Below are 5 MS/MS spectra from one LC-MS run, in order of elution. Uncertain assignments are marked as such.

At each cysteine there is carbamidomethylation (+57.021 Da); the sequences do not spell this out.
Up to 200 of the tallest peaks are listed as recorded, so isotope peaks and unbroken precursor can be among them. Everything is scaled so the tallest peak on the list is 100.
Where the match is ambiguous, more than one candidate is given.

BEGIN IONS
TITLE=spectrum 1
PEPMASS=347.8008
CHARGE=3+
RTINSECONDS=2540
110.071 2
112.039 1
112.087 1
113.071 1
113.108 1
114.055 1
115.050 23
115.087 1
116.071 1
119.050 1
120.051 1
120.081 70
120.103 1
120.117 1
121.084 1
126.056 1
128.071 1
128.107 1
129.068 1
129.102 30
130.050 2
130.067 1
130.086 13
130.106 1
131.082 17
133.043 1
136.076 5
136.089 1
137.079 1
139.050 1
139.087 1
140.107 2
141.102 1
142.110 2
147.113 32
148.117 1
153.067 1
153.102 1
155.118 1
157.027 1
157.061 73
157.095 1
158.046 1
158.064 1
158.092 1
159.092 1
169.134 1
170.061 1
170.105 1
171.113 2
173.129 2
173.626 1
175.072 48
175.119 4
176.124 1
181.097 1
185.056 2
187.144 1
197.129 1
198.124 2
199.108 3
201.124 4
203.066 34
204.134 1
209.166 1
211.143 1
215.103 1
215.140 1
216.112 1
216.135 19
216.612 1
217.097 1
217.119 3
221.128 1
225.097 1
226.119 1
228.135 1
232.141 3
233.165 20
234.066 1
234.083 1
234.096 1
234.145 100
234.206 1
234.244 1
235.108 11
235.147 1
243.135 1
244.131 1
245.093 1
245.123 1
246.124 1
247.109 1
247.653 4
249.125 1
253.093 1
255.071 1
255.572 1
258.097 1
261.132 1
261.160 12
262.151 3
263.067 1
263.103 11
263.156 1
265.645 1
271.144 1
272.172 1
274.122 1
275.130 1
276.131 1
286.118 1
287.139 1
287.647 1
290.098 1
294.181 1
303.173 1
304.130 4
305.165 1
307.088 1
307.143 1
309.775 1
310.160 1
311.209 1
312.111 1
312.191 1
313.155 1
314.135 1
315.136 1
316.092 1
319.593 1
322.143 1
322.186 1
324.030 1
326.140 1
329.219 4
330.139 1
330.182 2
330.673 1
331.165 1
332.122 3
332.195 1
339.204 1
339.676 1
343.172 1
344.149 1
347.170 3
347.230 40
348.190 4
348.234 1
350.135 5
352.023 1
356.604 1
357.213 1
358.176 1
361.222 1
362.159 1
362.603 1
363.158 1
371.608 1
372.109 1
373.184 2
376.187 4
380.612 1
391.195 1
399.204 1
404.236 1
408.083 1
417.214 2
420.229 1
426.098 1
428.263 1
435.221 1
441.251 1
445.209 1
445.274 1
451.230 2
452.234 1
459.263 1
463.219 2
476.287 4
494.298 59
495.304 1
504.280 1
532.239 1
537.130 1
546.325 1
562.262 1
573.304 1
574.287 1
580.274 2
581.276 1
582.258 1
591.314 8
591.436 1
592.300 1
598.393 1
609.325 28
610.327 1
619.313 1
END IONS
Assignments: none made
Proposed sequence: unidentified
Precursor neutral mass: 1040.381 Da

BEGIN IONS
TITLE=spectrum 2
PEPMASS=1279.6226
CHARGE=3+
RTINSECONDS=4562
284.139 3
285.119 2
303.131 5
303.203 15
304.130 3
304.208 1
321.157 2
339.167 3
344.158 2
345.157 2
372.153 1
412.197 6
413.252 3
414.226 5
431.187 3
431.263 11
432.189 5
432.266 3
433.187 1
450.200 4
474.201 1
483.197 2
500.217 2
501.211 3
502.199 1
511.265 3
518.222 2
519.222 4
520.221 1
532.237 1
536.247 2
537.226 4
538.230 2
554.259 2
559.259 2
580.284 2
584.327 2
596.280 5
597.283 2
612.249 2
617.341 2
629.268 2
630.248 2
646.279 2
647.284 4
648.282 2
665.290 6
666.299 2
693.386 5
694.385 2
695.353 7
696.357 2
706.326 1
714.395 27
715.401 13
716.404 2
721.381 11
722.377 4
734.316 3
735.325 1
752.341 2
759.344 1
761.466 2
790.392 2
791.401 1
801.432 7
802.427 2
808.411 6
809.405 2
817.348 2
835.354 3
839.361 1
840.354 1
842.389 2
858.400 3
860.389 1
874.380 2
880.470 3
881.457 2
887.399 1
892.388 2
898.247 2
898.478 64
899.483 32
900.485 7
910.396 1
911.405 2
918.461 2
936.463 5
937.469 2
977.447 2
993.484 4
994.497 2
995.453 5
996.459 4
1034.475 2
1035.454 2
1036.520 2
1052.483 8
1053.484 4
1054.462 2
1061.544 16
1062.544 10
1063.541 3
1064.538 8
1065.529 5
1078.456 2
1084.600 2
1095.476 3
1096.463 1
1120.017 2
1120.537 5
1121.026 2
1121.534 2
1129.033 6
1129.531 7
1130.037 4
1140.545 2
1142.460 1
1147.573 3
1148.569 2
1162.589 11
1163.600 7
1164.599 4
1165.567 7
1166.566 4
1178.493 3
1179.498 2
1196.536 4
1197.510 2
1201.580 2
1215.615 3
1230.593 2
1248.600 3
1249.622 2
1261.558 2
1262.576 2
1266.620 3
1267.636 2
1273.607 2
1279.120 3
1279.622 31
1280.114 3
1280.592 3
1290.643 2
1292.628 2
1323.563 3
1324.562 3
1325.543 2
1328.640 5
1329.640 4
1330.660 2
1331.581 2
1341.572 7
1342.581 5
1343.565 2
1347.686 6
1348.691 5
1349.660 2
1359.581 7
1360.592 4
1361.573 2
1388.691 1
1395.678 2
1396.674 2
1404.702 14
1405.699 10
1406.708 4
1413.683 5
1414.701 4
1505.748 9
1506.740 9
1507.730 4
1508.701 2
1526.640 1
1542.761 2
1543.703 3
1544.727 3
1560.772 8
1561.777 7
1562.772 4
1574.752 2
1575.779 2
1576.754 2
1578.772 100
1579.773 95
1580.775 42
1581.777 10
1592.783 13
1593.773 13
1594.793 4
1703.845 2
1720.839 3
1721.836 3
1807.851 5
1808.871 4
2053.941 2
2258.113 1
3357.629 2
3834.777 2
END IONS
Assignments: none made
Proposed sequence: no reliable match
Precursor neutral mass: 3835.846 Da

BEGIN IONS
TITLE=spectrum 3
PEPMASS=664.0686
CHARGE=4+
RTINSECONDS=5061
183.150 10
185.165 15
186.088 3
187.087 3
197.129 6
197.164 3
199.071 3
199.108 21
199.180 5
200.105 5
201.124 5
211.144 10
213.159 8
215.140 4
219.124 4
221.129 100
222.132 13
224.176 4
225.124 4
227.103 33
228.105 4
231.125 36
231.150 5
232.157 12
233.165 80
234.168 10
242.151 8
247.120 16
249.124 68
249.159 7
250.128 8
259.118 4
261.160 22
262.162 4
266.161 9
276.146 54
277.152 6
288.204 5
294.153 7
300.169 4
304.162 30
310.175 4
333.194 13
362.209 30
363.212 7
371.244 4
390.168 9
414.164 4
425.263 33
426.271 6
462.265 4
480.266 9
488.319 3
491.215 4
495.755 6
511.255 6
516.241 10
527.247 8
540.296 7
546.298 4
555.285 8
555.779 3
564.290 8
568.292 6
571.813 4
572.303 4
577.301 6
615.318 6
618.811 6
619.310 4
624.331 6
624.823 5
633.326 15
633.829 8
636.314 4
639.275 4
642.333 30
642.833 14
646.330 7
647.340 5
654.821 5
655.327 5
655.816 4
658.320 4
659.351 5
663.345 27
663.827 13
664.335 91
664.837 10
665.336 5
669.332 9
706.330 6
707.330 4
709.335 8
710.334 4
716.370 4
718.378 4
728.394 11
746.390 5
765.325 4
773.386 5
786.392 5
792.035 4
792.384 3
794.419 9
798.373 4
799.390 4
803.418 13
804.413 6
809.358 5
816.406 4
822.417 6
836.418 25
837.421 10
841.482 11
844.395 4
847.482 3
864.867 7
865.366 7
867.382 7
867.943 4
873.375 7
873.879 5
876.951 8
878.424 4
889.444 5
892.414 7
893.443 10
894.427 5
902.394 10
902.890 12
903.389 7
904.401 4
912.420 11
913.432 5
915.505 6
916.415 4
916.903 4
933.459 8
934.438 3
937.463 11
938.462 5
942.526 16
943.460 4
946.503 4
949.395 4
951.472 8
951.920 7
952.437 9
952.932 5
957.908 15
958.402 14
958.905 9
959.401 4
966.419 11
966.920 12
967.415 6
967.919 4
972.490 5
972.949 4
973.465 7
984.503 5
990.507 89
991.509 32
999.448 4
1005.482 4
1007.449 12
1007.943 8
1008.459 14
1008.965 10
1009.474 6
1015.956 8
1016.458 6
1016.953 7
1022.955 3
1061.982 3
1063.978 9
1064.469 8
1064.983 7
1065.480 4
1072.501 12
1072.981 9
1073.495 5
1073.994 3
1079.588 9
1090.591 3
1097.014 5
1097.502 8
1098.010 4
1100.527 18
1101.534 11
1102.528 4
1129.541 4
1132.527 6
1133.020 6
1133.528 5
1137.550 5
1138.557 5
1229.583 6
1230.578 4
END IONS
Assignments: none made
Proposed sequence: not identified
Precursor neutral mass: 2652.245 Da

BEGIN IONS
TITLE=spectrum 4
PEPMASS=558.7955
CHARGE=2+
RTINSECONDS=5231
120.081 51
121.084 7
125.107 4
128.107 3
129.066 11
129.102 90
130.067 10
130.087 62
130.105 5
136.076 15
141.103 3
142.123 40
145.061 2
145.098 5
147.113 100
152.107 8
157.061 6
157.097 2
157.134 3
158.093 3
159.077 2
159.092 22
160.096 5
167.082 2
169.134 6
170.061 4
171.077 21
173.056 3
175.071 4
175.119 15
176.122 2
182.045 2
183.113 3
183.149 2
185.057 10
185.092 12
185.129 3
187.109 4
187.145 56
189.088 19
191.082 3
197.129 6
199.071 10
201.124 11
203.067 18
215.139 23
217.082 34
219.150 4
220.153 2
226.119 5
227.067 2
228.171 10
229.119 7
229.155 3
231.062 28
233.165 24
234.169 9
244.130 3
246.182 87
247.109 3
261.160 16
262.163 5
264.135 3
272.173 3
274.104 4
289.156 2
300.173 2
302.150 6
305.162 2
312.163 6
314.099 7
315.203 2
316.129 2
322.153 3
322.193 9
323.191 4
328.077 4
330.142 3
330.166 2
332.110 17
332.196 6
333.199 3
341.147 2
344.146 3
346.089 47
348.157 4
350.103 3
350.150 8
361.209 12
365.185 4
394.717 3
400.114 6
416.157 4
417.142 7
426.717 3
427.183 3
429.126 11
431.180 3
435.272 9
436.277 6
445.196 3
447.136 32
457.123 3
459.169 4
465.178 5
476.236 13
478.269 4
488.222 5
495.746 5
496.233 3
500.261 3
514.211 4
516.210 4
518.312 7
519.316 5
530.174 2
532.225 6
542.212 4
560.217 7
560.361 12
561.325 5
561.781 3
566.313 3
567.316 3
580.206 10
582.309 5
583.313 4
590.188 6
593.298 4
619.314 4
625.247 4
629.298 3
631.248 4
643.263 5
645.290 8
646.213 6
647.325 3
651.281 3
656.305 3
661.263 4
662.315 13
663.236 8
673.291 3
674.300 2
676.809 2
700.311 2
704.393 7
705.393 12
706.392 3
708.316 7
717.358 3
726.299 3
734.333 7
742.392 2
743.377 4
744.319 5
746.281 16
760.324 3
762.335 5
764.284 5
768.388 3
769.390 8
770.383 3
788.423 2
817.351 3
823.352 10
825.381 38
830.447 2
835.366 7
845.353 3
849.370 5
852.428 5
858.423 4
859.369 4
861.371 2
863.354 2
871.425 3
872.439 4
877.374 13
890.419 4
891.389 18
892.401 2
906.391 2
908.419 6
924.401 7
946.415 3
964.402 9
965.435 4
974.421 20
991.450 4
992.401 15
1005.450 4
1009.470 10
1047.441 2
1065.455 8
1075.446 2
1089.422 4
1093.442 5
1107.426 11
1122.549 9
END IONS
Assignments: none made
Proposed sequence: no confident match
Precursor neutral mass: 1115.576 Da

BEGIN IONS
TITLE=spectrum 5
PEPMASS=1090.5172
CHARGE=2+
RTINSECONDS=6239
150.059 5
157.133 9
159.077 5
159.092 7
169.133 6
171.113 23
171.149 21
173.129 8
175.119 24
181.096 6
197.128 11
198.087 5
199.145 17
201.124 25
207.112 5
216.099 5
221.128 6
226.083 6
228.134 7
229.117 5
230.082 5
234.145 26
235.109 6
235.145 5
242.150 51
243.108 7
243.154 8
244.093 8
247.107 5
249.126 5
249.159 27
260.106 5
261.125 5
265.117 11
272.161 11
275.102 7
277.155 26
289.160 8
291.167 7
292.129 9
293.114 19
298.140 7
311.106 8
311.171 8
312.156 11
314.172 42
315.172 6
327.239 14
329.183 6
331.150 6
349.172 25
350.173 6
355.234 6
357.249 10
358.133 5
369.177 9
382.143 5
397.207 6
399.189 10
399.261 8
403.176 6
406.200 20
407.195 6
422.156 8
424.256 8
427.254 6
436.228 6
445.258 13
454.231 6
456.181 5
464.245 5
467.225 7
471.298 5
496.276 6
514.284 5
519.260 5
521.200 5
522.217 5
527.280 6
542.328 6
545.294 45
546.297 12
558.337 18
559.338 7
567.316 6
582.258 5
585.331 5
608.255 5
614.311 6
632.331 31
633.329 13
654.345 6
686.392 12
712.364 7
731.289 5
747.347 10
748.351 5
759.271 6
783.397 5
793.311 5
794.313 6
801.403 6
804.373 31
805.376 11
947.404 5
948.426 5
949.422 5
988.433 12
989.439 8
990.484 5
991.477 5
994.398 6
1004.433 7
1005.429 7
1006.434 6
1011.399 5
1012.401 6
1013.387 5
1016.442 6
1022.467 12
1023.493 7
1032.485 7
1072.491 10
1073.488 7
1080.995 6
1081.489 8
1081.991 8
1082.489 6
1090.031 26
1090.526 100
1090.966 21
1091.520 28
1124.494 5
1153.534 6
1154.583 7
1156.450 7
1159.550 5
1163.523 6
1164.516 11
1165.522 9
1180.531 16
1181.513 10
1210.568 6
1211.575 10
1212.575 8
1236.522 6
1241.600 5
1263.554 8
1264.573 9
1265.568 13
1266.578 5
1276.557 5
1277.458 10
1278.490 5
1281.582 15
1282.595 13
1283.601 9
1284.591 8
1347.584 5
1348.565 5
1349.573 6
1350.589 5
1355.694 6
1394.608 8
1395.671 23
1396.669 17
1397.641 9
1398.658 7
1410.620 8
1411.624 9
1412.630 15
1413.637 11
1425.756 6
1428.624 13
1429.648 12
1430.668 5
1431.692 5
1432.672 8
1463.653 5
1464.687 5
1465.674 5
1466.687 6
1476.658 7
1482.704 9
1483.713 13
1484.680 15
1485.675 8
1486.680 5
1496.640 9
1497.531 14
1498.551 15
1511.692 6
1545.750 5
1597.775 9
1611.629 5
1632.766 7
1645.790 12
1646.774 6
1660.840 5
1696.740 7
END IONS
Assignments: 175.12 y1; 265.12 a2; 275.10 b2-H2O; 289.16 y2; 293.11 b2; 422.16 b3; 436.23 y3; 712.36 y5; 1281.58 y10-NH3; 1282.60 y10-NH3 isotope; 1283.60 y10-NH3 2nd isotope; 1395.67 y11; 1396.67 y11 isotope; 1464.69 y12-H2O; 1482.70 y12; 1483.71 y12 isotope; 1645.79 y13
Proposed sequence: EYEIYSPDTQEIYIFNR
Confidence: more likely than not
Precursor neutral mass: 2179.020 Da

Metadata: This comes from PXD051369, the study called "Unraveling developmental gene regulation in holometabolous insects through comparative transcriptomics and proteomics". Sample origin: Bombyx mori. Conditions of this sample: material: whole animal; time: egg, freshly laid (white); stage: egg. For digestion, trypsin was used. Data were collected with HCD fragmentation on Orbitrap Exploris 480.